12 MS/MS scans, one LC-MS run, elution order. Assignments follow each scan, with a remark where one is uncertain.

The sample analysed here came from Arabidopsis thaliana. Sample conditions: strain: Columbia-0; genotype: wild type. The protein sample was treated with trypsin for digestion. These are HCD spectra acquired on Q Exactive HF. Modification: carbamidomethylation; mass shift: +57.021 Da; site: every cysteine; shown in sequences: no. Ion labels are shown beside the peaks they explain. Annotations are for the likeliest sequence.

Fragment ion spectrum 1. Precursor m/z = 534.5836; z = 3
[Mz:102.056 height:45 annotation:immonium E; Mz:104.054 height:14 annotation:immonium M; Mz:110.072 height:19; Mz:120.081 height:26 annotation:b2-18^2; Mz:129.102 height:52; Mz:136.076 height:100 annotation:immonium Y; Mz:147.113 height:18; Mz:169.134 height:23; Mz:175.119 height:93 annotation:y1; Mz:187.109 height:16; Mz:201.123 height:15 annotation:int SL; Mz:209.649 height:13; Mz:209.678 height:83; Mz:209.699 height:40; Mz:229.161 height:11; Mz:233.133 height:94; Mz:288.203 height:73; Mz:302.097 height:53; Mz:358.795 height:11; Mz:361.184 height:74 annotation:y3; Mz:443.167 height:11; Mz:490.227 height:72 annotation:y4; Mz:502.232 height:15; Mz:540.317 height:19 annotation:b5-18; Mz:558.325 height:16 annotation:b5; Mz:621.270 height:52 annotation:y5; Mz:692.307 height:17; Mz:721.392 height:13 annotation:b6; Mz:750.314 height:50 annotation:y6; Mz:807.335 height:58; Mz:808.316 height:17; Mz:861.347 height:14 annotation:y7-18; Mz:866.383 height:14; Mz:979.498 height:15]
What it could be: {"KQSLTYEEMEGER via the M+2 peak": "almost certain, 99%"}
Chemical formula: C66H106N18O26S
Precursor neutral mass: 1600.729 Da (M+2 peak)
Order not fixed by the main ion series: K1-T5, G11-E12

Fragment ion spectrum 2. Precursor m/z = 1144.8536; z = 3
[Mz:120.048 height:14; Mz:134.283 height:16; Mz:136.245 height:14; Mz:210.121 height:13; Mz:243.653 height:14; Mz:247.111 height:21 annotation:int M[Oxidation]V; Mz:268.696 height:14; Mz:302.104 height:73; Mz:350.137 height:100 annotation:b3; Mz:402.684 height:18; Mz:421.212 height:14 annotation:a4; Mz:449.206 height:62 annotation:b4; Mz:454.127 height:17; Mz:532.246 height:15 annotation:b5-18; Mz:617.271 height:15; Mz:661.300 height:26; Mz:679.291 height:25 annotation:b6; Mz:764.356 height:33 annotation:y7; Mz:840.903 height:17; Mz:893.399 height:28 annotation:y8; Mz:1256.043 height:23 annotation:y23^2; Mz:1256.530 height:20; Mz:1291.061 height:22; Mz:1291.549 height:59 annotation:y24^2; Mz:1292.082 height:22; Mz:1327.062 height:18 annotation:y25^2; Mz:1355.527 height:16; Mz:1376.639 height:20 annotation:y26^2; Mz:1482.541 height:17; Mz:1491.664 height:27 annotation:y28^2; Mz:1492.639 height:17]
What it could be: {"TTM[Oxidation]VTEVAAGEETVKDDN[Deamidated]NNSNTVEGSDCVVK via the M+2 peak": "less likely, 20%", "TTM[Oxidation]VTEVAAGEETVKDDNN[Deamidated]NSNTVEGSDCVVK via the M+2 peak": "less likely, 20%", "TTM[Oxidation]VTEVAAGEETVKDDNNNSN[Deamidated]TVEGSDCVVK via the M+2 peak": "less likely, 20%", "TTM[Oxidation]VTEVAAGEETVKDDNNN[Deamidated]SNTVEGSDCVVK via the M+2 peak": "less likely, 20%"}
Precursor neutral mass: 3431.539 Da (M+2 peak)

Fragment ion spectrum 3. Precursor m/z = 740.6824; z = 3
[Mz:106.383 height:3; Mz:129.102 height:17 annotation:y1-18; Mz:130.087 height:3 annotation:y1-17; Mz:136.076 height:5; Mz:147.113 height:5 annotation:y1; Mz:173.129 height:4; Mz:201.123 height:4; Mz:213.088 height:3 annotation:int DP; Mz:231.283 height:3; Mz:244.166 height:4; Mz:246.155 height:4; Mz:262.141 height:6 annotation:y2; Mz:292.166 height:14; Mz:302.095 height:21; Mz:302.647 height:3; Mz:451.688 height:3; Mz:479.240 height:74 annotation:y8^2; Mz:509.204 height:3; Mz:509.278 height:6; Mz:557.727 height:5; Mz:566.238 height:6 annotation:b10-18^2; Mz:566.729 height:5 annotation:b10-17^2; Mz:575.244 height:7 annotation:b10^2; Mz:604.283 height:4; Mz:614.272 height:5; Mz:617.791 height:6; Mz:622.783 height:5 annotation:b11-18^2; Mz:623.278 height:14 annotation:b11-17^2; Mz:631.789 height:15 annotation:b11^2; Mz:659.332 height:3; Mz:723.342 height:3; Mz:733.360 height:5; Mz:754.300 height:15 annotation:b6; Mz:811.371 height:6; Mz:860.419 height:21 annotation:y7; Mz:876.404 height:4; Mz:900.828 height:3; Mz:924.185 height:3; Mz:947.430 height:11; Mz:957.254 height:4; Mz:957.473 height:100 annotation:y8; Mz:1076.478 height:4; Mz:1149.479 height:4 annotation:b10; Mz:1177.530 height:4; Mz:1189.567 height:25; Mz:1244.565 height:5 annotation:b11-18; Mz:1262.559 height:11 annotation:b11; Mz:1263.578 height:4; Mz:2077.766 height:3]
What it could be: {"EEHKDDPPSNLPPCDIIDK via the M+1 peak": "highly likely, 90%"}
Chemical formula: C94H147N25O35S
Precursor neutral mass: 2219.025 Da (M+1 peak)
Order not fixed by the main ion series: E1-D6, P7-N10, P13-I17

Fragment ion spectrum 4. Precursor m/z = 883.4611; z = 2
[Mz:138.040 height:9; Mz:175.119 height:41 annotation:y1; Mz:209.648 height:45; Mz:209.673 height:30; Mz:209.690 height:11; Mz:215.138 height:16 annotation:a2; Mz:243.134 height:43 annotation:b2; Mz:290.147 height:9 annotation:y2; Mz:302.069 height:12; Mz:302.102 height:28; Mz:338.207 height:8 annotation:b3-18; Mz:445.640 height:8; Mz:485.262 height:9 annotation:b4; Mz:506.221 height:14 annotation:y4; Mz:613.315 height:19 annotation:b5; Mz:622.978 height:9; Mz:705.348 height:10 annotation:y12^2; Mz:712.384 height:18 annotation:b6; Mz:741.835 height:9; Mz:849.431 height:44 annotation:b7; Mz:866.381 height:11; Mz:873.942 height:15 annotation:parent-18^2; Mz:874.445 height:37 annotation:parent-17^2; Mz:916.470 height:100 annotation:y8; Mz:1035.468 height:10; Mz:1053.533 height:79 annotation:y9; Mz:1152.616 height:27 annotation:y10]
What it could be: {"EIIEQVHPTLVSEDR via the M+1 peak": "almost certain, 99%"}
Chemical formula: C76H125N21O27
Precursor neutral mass: 1764.908 Da (M+1 peak)
Order not fixed by the main ion series: E1-I2, P8-V11, S12-E13

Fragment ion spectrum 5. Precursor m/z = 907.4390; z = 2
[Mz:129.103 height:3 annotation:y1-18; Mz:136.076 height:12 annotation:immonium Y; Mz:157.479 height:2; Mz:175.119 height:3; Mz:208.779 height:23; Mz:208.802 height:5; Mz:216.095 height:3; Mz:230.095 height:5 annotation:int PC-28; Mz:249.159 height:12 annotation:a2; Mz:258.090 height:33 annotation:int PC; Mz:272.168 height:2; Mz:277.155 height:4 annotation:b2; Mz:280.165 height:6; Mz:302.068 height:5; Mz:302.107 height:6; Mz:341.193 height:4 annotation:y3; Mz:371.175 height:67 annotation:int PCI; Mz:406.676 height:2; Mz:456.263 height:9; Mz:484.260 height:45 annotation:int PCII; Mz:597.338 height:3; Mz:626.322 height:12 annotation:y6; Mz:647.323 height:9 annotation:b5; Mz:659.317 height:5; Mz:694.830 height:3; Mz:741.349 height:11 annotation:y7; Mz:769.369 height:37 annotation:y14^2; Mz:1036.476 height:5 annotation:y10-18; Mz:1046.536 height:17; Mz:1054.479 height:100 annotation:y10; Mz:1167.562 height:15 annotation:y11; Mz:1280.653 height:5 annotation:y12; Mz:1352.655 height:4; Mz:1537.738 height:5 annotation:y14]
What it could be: {"LYPCIIPSEN[Deamidated]GEVHGK": "highly likely, 90%"}
Chemical formula: C80H124N20O26S
Precursor mass error: -4.5 ppm
Precursor neutral mass: 1812.863 Da
Order not fixed by the main ion series: L1-Y2, P3-C4, P7-E9, G11-V13, H14-K16

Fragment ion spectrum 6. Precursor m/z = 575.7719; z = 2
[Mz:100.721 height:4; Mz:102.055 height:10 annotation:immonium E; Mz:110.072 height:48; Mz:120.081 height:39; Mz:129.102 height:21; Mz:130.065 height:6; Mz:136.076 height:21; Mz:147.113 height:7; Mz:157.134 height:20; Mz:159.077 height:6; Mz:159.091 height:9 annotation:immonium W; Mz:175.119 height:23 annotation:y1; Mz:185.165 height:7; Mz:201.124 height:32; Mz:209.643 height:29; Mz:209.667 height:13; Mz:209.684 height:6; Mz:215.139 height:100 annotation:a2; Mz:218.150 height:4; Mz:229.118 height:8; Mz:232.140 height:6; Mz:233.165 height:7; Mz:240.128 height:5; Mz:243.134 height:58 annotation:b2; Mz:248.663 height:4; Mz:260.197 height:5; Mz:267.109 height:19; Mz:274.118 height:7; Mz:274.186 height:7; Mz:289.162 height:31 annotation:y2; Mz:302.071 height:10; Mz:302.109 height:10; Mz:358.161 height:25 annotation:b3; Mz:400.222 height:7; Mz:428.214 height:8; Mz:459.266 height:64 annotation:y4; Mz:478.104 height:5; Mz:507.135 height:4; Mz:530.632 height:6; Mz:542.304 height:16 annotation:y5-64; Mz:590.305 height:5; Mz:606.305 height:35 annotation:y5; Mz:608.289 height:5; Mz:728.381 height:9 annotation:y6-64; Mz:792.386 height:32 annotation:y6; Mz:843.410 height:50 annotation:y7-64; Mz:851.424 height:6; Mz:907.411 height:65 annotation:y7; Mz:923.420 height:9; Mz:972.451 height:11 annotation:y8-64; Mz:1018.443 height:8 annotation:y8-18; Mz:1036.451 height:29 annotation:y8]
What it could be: {"IEDWM[Oxidation]GINR via the M+1 peak": "highly likely, 95%", "IEDW[Oxidation]MGINR via the M+1 peak": "less likely, 5%"}
Chemical formula: C49H76N14O16S
Precursor neutral mass: 1149.529 Da (M+1 peak)
Order not fixed by the main ion series: G6-I7

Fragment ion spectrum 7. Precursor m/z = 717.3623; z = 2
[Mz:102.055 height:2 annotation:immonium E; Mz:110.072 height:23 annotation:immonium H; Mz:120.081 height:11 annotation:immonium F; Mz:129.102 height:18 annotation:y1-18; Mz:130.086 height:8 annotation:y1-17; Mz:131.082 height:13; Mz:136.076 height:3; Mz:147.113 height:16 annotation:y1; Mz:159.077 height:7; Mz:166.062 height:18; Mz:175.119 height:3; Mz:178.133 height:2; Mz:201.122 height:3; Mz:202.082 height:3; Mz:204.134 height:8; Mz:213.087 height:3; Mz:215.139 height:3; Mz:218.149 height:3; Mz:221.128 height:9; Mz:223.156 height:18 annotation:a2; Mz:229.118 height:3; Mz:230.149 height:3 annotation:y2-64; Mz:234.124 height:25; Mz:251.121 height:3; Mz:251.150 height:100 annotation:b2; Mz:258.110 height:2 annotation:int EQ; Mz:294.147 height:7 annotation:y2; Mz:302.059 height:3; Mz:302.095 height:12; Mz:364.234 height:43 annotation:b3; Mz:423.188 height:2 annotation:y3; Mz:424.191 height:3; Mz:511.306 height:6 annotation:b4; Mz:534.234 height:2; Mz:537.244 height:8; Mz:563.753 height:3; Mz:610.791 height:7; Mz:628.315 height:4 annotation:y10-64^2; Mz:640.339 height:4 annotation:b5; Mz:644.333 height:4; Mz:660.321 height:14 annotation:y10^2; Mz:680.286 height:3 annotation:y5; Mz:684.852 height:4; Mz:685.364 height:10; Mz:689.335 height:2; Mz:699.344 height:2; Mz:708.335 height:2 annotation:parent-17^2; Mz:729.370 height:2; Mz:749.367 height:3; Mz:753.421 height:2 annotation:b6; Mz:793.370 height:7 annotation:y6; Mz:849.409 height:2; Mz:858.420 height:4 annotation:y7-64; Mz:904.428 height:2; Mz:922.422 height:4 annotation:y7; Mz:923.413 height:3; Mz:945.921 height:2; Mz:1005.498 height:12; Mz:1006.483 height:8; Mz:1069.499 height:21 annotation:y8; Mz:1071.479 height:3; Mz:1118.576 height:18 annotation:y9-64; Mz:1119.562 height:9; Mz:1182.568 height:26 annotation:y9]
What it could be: {"LHLFELEQEM[Oxidation]K via the M+1 peak": "almost certain, 99%"}
Chemical formula: C64H101N15O20S
Precursor neutral mass: 1432.710 Da (M+1 peak)
Order not fixed by the main ion series: E7-Q8

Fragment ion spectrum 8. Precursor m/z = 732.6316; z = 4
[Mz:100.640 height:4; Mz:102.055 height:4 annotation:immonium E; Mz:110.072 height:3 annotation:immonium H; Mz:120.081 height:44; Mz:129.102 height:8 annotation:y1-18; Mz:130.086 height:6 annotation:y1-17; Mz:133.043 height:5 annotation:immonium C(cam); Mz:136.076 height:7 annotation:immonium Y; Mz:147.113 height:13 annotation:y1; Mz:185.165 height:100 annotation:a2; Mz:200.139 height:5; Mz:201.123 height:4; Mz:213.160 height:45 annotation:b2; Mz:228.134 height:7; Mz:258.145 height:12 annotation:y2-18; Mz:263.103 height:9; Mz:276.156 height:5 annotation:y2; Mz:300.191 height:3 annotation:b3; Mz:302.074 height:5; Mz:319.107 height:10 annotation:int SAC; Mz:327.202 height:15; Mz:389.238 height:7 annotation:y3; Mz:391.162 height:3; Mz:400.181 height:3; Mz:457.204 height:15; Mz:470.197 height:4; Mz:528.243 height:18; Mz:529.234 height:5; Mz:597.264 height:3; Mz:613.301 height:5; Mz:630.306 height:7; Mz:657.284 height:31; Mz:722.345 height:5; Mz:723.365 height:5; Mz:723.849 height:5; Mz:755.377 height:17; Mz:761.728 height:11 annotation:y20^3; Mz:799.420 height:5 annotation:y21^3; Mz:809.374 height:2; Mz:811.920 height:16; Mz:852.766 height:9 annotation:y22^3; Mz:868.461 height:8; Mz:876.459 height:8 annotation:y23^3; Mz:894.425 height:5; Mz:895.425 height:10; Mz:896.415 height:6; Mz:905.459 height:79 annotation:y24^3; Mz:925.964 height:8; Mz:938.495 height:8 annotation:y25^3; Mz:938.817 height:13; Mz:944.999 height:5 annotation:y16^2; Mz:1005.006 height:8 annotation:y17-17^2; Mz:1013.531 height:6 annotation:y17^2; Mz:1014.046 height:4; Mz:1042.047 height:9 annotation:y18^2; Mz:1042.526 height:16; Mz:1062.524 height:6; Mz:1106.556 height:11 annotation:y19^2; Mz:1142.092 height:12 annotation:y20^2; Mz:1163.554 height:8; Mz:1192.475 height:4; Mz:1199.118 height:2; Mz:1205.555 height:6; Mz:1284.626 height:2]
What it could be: {"IVSACLAEGHETYVLQRPEIGVDIEK via the M+1 peak": "almost certain, 99%"}
Chemical formula: C128H208N34O42S
Precursor neutral mass: 2926.497 Da (M+1 peak)
Order not fixed by the main ion series: E11-D23

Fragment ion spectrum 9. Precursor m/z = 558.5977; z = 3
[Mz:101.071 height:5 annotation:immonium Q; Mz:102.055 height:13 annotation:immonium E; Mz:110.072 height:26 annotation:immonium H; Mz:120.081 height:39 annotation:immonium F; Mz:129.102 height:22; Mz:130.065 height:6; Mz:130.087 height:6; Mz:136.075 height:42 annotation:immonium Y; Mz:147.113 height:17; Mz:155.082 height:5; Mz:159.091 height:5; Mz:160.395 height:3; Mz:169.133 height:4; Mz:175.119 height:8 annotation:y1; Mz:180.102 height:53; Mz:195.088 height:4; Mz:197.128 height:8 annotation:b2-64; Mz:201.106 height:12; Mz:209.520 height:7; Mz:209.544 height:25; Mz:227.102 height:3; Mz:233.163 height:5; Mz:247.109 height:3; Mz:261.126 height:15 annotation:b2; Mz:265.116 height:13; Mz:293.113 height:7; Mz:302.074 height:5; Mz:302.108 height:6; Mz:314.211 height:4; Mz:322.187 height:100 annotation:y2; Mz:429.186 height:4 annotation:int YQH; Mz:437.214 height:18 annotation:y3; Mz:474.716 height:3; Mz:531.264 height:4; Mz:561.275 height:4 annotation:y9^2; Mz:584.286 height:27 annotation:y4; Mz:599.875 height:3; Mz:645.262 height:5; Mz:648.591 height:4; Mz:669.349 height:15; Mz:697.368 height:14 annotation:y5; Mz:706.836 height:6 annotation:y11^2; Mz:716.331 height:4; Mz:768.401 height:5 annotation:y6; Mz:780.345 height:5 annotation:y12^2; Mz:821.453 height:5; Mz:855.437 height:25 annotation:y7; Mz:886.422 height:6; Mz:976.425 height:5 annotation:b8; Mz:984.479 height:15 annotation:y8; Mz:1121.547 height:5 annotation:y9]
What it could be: {"LM[Oxidation]YQHESALFDFR via the M+1 peak": "almost certain, 99%"}
Chemical formula: C76H109N19O22S
Source protein: Vacuolar protein sorting-associated protein 45 homolog (VPS45, O49048)
Precursor neutral mass: 1672.771 Da (M+1 peak)
Order not fixed by the main ion series: Y3-Q4

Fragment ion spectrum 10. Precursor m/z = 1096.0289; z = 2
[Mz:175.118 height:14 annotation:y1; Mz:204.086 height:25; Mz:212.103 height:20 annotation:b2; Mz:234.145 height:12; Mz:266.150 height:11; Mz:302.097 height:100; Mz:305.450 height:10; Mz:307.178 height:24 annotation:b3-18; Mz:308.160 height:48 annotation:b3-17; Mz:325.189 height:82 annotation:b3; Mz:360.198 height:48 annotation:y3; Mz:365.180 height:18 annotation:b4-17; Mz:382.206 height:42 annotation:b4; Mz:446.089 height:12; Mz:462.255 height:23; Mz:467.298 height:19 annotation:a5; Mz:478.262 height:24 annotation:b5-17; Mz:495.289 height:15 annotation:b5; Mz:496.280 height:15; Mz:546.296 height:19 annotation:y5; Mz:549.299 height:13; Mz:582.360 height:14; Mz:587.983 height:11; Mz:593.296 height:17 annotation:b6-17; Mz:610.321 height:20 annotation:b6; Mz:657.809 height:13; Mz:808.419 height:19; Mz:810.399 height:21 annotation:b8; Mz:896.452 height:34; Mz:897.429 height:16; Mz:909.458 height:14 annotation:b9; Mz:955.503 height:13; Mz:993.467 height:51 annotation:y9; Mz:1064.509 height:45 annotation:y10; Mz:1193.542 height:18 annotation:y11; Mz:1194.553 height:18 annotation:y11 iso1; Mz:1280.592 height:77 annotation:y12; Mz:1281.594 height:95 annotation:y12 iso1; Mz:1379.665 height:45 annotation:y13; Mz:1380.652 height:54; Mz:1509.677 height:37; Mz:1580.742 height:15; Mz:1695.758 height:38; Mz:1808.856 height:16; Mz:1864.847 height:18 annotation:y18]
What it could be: {"NPLGLDAEVSEAGENFSVGQR via the M+2 peak": "almost certain, 99%"}
Chemical formula: C92H145N27O35
Precursor neutral mass: 2190.043 Da (M+2 peak)
Order not fixed by the main ion series: N1-P2, A7-E8, G13-F16, S17-V18, G19-Q20

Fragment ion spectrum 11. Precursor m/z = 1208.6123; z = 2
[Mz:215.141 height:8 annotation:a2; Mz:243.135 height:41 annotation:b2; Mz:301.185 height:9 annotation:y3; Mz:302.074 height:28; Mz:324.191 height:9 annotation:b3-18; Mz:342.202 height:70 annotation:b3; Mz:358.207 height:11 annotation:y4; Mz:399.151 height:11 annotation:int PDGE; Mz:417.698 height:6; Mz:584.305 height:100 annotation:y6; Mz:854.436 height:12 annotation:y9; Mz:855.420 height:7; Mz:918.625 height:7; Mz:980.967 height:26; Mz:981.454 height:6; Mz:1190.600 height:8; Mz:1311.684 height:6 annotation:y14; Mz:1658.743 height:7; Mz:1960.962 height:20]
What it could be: {"ELVLPDGESYSGSLLGNVPEGPGK via the M+2 peak": "highly likely, 90%"}
Chemical formula: C106H168N26O38
Precursor neutral mass: 2415.210 Da (M+2 peak)
Order not fixed by the main ion series: E1-L2, L4-Y10, S11-L15, G16-V18, P19-E20, P22-K24

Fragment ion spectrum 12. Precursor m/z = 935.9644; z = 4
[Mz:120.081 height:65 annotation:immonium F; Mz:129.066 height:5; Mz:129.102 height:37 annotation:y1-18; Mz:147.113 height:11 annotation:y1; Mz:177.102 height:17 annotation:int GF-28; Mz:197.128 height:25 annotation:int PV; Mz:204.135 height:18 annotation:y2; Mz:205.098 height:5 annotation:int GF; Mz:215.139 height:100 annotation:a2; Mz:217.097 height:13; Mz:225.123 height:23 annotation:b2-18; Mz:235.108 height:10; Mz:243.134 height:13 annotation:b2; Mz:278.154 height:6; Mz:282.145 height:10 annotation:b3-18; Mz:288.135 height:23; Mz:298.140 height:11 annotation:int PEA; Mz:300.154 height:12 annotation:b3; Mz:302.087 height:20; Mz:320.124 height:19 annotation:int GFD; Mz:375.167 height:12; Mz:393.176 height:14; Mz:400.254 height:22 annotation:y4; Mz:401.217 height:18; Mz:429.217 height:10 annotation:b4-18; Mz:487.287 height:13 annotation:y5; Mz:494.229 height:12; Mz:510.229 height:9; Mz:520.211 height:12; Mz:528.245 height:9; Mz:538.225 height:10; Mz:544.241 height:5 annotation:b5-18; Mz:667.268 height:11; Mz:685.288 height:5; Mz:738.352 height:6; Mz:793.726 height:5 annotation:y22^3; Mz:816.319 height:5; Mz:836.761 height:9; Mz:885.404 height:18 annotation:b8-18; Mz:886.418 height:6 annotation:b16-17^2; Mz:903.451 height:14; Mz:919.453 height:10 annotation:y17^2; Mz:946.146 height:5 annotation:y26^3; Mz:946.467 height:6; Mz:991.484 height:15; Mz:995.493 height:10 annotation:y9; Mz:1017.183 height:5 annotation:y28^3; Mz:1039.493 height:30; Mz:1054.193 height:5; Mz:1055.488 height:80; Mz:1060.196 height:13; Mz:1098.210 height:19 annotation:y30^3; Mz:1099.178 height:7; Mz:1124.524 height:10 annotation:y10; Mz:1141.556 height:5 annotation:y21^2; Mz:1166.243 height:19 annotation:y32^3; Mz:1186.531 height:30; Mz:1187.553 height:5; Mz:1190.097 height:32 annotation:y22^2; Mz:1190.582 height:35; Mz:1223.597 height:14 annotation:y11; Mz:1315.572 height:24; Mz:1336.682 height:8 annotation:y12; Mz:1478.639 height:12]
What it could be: {"EIGFDQNVESLKPEAMLSSAQQIVENQEHSPVGK via the M+2 peak": "highly likely, 90%"}
Chemical formula: C160H256N44O57S
Precursor neutral mass: 3739.828 Da (M+2 peak)
Order not fixed by the main ion series: E1-I2, D5-Q6, N7-V8, E9-K12, E14-L17, S18-Q22, N26-H29, P31-V32